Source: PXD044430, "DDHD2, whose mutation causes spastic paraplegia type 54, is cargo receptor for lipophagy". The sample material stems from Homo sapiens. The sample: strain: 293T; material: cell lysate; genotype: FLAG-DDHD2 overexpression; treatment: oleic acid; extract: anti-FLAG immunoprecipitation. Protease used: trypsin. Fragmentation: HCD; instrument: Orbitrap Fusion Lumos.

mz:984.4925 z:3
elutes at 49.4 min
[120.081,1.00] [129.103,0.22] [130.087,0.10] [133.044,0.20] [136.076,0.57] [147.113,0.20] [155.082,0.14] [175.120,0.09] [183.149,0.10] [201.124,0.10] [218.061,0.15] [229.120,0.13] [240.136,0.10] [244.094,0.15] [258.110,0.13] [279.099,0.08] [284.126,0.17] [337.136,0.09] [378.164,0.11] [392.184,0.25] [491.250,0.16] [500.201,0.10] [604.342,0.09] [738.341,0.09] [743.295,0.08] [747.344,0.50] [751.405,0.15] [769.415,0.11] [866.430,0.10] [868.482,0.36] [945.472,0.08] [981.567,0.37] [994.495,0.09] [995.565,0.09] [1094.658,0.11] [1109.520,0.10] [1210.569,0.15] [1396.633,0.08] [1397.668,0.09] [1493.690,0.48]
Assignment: VPGITIATDIIC(cam)GFPGETDQDFQETVK - 0.90
Mods: carbamidomethylation on C12
Elemental formula: C130H203N31O45S
Monoisotopic mass: 2950.4270 Da
Mass error: +9.7 ppm
Intensity explained: 73%
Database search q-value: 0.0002
Protein: Threonylcarbamoyladenosine tRNA methylthiotransferase (CDKAL1, Q5VV42)
Position in protein: 353-379
Organism: Homo sapiens
Order not shown by the fragments: V1-D9, C12-F14, G16-E17, Q23-V26
Peak identities: 147.113 [y1], 604.342 [y5], 751.405 [y6], 866.430 [y7], 994.495 [y8], 1109.520 [y9], 1210.569 [y10], 1396.633 [y12], 1493.690 [y13], 747.344 [y13^2+], 868.482 [b9], 981.567 [b10], 1094.658 [b11], 129.103 [y1-H2O], 130.087 [y1-NH3], 738.341 [y13-H2O^2+], 155.082 [internal-PG], 201.124 [internal-TV], 218.061 [internal-C(cam)G], 229.120 [internal-DI], 244.094 [internal-DQ], 258.110 [internal-QE], 284.126 [internal-PGE], 500.201 [internal-PGETD], 120.081 [F immonium], 133.044 [C(cam) immonium]